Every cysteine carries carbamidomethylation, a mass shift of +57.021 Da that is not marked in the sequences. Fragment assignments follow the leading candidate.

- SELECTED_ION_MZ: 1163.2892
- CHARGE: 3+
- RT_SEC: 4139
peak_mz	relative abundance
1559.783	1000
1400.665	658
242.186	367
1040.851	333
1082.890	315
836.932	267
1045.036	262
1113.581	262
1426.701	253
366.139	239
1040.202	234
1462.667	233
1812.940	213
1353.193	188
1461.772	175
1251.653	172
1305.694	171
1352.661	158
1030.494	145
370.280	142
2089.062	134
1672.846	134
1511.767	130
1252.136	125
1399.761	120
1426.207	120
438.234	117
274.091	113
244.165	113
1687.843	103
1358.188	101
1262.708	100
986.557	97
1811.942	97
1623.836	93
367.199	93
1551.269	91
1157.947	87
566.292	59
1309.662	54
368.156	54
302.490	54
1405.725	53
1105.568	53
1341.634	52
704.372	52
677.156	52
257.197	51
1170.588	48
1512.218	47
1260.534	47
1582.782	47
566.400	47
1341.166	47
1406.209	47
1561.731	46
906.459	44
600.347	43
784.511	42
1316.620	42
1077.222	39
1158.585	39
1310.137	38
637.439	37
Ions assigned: 367.199 [y3 +GYK]; 438.234 [y4 +A]; 566.292 [y5 +Q]; 1251.653 [y12]; 704.372 [y13++ +R]; 2089.062 [y19]; 1045.036 [y19++]; 1113.581 [y20++ +H]; 1352.661 [y24++]; 1426.207 [y25++ +F]; 1559.783 [y28++ +PVA]; 1623.836 [y29++ +K]; 1082.890 [y29+++]; 242.186 [b2 +LK]; 370.280 [b3 +K]; 566.400 [b5 +PV]; 637.439 [b6 +A]; 784.511 [b7 +F]; 986.557 [b9 +SD]; 1262.708 [b11 +YI]; 1399.761 [b12 +H]; 1461.772 [b26++]; 1105.568 [y11-NH3]; 1551.269 [y28-NH3++]; 257.197 [KK internal]; 1426.701 [y25++ M+1]
Assignment: LKKPVAFSDYIHPVCLPDRETAASLLQAGYK (highly likely)
Modifications: only the fixed ones
Elemental formula: C159H251N41O45S
Theoretical neutral mass: 3486.8333 Da
Precursor error: +3.6 ppm
Explained intensity: 49%
Cleavages seen: 13 of 30
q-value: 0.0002
Source protein: Prothrombin (F2, P00734)
Residues: 468-498
Taxon: Homo sapiens
Neutral mass: 3486.846 Da
Order not fixed by the main ion series: L1-K2, P4-V5, S8-D9, Y10-I11, P13-D18, E20-L26, G29-K31

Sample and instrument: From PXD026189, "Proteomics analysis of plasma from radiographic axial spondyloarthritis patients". The sample material stems from Homo sapiens. The sample: material: depleted plasma; time: baseline; treatment: none (pre-treatment); clinical group: axial spondyloarthritis, responder. Proteolysis: trypsin. Analysis was carried out on Q Exactive HF.